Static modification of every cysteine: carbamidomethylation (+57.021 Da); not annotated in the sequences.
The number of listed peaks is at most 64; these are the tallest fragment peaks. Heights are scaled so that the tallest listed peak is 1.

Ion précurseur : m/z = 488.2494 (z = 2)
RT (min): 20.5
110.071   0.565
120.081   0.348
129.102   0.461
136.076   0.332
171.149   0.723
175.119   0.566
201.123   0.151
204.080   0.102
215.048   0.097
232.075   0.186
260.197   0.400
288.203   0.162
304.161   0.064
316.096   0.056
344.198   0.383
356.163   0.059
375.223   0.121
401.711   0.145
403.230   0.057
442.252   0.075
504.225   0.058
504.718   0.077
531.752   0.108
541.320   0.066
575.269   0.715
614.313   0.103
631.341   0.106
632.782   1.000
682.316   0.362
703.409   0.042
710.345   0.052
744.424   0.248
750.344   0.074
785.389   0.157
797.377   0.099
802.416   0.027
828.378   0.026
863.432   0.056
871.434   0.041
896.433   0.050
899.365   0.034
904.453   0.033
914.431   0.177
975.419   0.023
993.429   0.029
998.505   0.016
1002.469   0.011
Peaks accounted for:
129.102  y1-H2O
204.080  a2
232.075  b2
260.197  y2
375.223  y3
614.313  y5-NH3
631.341  y5
744.424  y6
904.453  y7
ID: ACLQQDLK (strong, 90%)
Chemical formula: C40H70N12O14S; Theoretical neutral mass: 974.4855 Da; Error: -1.3 ppm; Share of listed intensity explained: 20%; Bonds covered: 5 of 7; Protein's organism: Homo sapiens; Measured neutral mass: 974.484 Da

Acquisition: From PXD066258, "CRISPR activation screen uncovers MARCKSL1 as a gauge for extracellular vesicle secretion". Taxonomy: Homo sapiens. The proteins underwent trypsin digestion. Fragmented using HCD.